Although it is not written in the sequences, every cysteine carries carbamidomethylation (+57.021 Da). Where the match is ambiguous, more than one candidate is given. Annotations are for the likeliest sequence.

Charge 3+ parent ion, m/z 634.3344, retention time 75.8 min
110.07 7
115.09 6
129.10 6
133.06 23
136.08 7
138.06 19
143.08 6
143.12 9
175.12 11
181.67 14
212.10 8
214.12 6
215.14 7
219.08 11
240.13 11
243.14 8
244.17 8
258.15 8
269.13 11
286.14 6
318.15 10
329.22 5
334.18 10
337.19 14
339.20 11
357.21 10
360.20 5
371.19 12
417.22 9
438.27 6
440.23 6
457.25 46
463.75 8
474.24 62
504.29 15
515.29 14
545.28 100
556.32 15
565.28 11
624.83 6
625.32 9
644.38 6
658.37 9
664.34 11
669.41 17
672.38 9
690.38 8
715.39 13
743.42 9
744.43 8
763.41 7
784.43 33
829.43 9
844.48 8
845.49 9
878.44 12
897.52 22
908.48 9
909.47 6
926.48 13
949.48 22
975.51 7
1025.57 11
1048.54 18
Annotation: 175.12 y(1), 360.20 y(4), 417.22 y(5), 474.24 y(6), 545.28 y(7), 658.37 y(8), 715.39 y(9), 829.43 y(10), 926.48 y(11), 463.75 y(11)²⁺, 258.15 b(3), 357.21 b(4), 690.38 b(7), 975.51 b(10), 909.47 y(11)-NH3, 240.13 b(3)-H2O, 339.20 b(4)-H2O, 438.27 b(5)-H2O, 672.38 b(7)-H2O, 129.10 a(2), 329.22 a(4), 269.13 internal-PNG, 334.18 internal-VYA, 136.08 imm Y
Top candidate: VGTVVYAVADPNGIAGGGAGR 99%
Chemical formula: C82H133N25O27; Explained intensity: 42%; Backbone bonds with an ion: 12 of 20; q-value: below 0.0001; Protein: Riboflavin biosynthesis protein RibD (ribD, P9WPH1); Position in protein: 100-120; Organism: Mycobacterium tuberculosis
Probable second peptide in the scan: AM[+15.9949]VADVVGEFGR, 2+, precursor 633.81. Ions: 219.08 b(2), 318.15 b(3), 565.28 y(5), 664.34 y(6), 763.41 y(7), 878.44 y(8), 949.48 y(9), 1048.54 y(10)

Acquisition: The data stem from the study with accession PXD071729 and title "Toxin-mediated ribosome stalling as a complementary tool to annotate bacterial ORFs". The sample was obtained from Mycobacterium tuberculosis H37Rv. The study uses induction of the ribosome-stalling toxin VapC4 in Mycobacterium tuberculosis to find newly synthesized proteins and help annotate open reading frames. A vapC4 expression plasmid was induced (or not) with anhydrotetracycline in a parental strain and a vapBC4 deletion strain, and nascent proteins were labelled and enriched. Proteins were proteolysed with trypsin. Acquisition was done on Orbitrap Eclipse.